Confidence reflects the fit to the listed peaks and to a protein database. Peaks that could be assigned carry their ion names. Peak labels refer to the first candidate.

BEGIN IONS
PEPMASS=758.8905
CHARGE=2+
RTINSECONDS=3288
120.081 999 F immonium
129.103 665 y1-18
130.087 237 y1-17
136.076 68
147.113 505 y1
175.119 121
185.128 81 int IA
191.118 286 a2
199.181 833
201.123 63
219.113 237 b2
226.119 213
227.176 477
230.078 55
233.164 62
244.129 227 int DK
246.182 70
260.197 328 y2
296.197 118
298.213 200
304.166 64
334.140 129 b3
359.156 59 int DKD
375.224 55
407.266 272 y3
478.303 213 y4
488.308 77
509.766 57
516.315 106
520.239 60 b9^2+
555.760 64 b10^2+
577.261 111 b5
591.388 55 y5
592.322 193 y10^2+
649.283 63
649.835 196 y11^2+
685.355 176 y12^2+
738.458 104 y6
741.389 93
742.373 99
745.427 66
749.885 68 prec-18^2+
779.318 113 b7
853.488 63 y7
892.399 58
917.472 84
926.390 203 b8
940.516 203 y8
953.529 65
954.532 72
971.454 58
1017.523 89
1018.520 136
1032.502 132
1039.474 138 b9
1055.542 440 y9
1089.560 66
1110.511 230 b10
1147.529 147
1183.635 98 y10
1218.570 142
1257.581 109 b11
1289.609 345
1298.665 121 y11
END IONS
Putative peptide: FADKDSDFIAFLK [99%]
PTMs: none
Elemental formula: C72H105N15O21
Error: +3.6 ppm
Share of listed intensity explained: 62%
Bond coverage: 12 of 12
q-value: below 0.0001
Protein's organism: Photorhabdus laumondii
Stretches of unproven order: none

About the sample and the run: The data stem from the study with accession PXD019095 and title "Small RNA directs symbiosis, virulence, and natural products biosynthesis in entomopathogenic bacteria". The sample originates from Photorhabdus laumondii. Proteolytic enzyme: trypsin. The mass spectrometer was Q Exactive.